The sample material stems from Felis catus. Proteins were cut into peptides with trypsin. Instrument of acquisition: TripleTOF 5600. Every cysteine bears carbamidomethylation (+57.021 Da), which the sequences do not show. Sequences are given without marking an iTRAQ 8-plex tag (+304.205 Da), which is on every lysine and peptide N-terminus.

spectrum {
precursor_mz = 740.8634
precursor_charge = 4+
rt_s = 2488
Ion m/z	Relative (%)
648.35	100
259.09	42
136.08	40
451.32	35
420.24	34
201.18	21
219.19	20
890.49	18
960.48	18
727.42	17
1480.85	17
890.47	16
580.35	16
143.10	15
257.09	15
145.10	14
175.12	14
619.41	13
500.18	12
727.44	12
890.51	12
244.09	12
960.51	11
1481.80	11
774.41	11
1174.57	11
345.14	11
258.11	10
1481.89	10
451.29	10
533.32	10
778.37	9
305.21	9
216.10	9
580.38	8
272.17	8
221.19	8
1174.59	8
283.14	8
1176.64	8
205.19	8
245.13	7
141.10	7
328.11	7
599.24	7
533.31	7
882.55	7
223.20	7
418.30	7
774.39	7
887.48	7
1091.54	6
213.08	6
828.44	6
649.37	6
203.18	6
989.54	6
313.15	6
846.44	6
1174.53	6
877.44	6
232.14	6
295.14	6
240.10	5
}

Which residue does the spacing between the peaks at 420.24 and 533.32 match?
The gap comes to 113.08. The residue that fits is leucine or isoleucine (L/I), residue mass 113.08.

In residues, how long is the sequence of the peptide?
The peptide is 20 residues long.

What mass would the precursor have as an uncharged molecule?
2959.424 Da, found by subtracting 1.00728 from the m/z and multiplying the difference by 4.

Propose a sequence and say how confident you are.
DLDPTNMTYMTNQAAVYFEK
Reliability: 99%
Other possibilities: none

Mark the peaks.
y1	451.32
y2	580.35
y3	727.42
y4	890.49
y5	989.54
b1	420.24
b2	533.32
b3	648.35
b5	846.44
b6	960.48
b7	1091.54
b5-H2O	828.44
b8-H2O	1174.57
int PTN-H2O	295.14
int PTN	313.15
imm. Y	136.08
tag ion	305.21

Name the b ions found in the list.
b1, b2, b3, b5, b6 and b7.

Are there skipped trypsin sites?
Zero missed sites.

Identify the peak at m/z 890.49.
The m/z 890.49 peak is y4, meaning the last 4 residues (YFEK), charge 1+.